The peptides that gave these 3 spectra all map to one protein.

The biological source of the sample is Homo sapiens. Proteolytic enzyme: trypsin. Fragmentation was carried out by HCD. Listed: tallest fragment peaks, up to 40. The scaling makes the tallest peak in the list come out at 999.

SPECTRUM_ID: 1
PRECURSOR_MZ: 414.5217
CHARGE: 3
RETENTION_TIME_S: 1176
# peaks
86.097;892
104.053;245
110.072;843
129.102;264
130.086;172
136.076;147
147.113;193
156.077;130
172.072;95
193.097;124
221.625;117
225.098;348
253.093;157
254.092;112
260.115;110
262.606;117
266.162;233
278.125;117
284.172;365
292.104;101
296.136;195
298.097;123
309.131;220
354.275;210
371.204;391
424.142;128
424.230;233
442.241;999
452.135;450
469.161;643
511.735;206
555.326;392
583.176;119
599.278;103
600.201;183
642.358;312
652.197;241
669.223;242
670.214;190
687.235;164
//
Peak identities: 86.10 is immonium L/I | 104.05 is immonium M | 110.07 is immonium H | 129.10 is y1-H2O | 130.09 is y1-NH3 | 147.11 is y1 | 172.07 is b1 | 221.63 is y4^2 | 225.10 is int(SH) | 266.16 is y2-H2O | 278.13 is int(ASH-H2O) | 284.17 is y2 | 292.10 is b2-NH3 | 296.14 is int(ASH) | 298.10 is int(HC(+57.02)) | 309.13 is b2 | 371.20 is y3 | 424.23 is y4-H2O | 442.24 is y4 | 452.14 is b3-NH3 | 469.16 is b3 | 555.33 is y5 | 583.18 is b4-NH3 | 600.20 is b4 | 642.36 is y6 | 669.22 is b5-H2O | 670.21 is b5-NH3 | 687.24 is b5
Top candidate: (+43.01)-QHC(+57.02)MSLASHK
Estimated confidence: 99%

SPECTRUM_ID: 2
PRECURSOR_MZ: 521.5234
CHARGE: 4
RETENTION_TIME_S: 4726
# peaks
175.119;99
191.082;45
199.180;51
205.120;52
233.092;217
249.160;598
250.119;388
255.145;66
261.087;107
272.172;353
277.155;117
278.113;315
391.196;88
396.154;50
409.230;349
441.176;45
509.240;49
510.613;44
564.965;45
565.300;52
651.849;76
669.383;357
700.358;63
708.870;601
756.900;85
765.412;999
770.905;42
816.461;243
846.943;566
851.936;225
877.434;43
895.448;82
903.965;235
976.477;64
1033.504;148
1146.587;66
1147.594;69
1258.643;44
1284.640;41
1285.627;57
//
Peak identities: 175.12 is y1 | 205.12 is y3^2 | 249.16 is a2 | 250.12 is int(YN-CO) | 255.15 is y2-NH3 | 272.17 is y2 | 277.16 is b2 | 278.11 is int(YN) | 391.20 is b3 | 409.23 is y3 | 441.18 is int(YNY) | 510.61 is y12^3 | 564.97 is y13^3 | 565.30 is y13^3+i | 651.85 is y10^2 | 669.38 is y5 | 700.36 is y11-NH3^2 | 708.87 is y11^2 | 756.90 is y12-NH3^2 | 765.41 is y12^2 | 846.94 is y13^2 | 895.45 is y14-NH3^2 | 903.97 is y14^2 | 976.48 is y7 | 1033.50 is y8 | 1146.59 is y9 | 1147.59 is y9+i
Top candidate: IYNYLNRIGC(+57.02)FFLHPR
Estimated confidence: 99%

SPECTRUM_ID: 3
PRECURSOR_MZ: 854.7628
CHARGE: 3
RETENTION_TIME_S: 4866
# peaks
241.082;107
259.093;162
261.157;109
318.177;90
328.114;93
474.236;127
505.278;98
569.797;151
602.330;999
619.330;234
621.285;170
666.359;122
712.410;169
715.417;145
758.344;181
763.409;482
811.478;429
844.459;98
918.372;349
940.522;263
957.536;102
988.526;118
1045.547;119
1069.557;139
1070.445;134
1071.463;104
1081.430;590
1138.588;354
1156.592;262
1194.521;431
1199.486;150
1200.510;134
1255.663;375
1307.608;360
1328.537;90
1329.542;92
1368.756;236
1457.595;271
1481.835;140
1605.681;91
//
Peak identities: 241.08 is int(EE-H2O) | 259.09 is int(EE) | 261.16 is y2 | 318.18 is y3 | 569.80 is b10-H2O^2 | 619.33 is b11-H2O^2 | 621.29 is y6 | 712.41 is b6 | 758.34 is y7 | 811.48 is b7 | 918.37 is y8 | 940.52 is b8 | 1069.56 is b9 | 1081.43 is y9 | 1138.59 is b10-H2O | 1156.59 is b10 | 1194.52 is y10 | 1255.66 is b11 | 1307.61 is y11 | 1368.76 is b12 | 1481.84 is b13
Top candidate: (+43.01)-VRVINSVEESVLLYC(+57.02)HSSEGNK
Estimated confidence: 99%

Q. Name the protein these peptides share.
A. E3 SUMO-protein ligase ZNF451 (ZNF451, Q9Y4E5).

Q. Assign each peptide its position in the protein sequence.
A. VRVINSVEESVLLYCHSSEGNK (388-409), QHCMSLASHK (623-632), IYNYLNRIGCFFLHPR (931-946).

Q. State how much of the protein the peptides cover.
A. Coverage by residue: 48 of 1061 (5%).